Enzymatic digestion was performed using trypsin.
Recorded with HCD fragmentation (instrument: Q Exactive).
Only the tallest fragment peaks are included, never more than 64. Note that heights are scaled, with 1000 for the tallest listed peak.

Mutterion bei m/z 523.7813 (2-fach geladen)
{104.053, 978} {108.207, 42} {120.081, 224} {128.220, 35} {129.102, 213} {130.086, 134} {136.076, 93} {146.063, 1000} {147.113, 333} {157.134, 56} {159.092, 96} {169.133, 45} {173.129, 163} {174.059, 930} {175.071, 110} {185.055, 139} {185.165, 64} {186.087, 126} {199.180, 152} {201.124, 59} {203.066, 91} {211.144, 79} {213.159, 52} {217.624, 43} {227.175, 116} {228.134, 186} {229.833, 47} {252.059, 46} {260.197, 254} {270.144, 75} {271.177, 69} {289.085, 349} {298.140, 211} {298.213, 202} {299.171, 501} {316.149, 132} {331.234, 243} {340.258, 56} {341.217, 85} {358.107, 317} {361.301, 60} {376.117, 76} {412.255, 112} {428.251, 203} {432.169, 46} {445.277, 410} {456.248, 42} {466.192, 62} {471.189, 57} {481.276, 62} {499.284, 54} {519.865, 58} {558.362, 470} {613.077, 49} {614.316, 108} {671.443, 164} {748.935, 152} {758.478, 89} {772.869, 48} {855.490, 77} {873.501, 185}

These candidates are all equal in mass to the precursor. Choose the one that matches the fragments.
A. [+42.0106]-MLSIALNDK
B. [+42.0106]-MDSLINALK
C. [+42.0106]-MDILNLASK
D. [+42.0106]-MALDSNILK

Option B. Tally of matched b and y ions: 3 for A, 11 for B, 5 for C and 4 for D.

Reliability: confident, 99%
Fragment matches: {"147.113": "y1", "260.197": "y2", "331.234": "y3", "445.277": "y4", "558.362": "y5", "671.443": "y6", "758.478": "y7", "873.501": "y8", "174.059": "b1", "289.085": "b2", "376.117": "b3", "129.102": "y1-H2O", "130.086": "y1-NH3", "428.251": "y4-NH3", "855.490": "y8-H2O", "358.107": "b3-H2O", "471.189": "b4-H2O", "146.063": "a1", "173.129": "int. SL-CO", "175.071": "int. DS-CO", "185.055": "int. DS-H2O", "186.087": "int. NA", "199.180": "int. LI-CO", "201.124": "int. SL", "203.066": "int. DS", "227.175": "int. LI", "228.134": "int. IN", "298.140": "int. DSL-H2O", "299.171": "int. INA", "316.149": "int. DSL", "341.217": "int. LIN", "412.255": "int. LINA", "104.053": "imm. M"}